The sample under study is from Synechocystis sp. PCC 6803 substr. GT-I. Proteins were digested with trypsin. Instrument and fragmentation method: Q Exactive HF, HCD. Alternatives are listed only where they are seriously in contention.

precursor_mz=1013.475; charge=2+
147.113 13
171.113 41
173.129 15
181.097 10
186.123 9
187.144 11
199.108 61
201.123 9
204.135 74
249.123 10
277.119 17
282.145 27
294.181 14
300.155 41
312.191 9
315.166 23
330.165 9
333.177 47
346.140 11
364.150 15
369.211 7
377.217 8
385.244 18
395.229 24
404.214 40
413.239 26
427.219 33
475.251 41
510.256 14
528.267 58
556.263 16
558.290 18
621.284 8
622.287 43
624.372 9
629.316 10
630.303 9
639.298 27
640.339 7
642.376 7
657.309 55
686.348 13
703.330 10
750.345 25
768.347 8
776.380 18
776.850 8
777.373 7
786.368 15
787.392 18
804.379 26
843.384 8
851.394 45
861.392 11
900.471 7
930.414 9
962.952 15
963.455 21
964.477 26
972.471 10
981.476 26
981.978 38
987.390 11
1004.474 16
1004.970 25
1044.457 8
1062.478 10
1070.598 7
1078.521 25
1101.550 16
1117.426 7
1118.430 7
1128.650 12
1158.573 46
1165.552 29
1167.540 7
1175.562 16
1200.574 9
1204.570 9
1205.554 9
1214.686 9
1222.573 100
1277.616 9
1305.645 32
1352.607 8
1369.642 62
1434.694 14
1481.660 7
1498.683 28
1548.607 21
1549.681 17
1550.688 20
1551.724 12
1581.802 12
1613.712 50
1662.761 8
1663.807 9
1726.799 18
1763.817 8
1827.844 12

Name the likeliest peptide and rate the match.
TPTLDEFGSNLTQM(+15.99)AAEGK
Chance of being right: 99%

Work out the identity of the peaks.
y1 at 147.113 | a2 at 171.113 | b2-H2O at 181.097 | y2-H2O at 186.123 | b2 at 199.108 | y2 at 204.135 | int. EF-CO at 249.123 | int. EF at 277.119 | b3-H2O at 282.145 | int. PTL-H2O at 294.181 | b3 at 300.155 | int. PTL at 312.191 | y3-H2O at 315.166 | int. TLD at 330.165 | y3 at 333.177 | a4 at 385.244 | b4-H2O at 395.229 | y4 at 404.214 | b4 at 413.239 | int. PTLD at 427.219 | y5 at 475.251 | b5-H2O at 510.256 | b5 at 528.267 | int. PTLDE at 556.263 | y6-CH4SO at 558.290 | y6 at 622.287 | a6 at 629.316 | b6-H2O at 639.298 | b6 at 657.309 | y7-CH4SO at 686.348 | int. PTLDEF at 703.330 | y7 at 750.345 | a7 at 776.380 | b7-H2O at 786.368 | y8-CH4SO at 787.392 | b7 at 804.379 | b8-H2O at 843.384 | y8 at 851.394 | b8 at 861.392 | b9-H2O at 930.414 | y18++ at 962.952 | y18++ 13C at 963.455 | y9 at 964.477 | precursor-CH4SO++ at 981.476 | precursor-CH4SO++ 13C at 981.978 | precursor-H2O++ at 1004.474 | precursor-NH3++ at 1004.970 | b10-H2O at 1044.457 | b10 at 1062.478 | y10 at 1078.521 | y11-CH4SO at 1101.550 | y12-CH4SO at 1158.573 | y11 at 1165.552 | b11 at 1175.562 | y12-H2O at 1204.570 | y12-NH3 at 1205.554 | y12 at 1222.573 | y13-CH4SO at 1305.645 | y13-NH3 at 1352.607 | y13 at 1369.642 | y14-CH4SO at 1434.694 | y14-NH3 at 1481.660 | y14 at 1498.683 | y15 at 1613.712 | y16 at 1726.799 | y17 at 1827.844

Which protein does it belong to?
ATP-dependent Clp protease regulatory subunit (clpC, Q55662), residues 160 to 178.

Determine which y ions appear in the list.
y1, y2, y3, y4, y5, y6, y7, y8, y9, y10, y11, y12, y13, y14, y15, y16, y17 and y18.

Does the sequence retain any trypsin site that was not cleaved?
No site was missed.

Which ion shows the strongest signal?
Identity of m/z 1222.573: y12 - the last 12 residues (GSNLTQMAAEGK), charge 1+.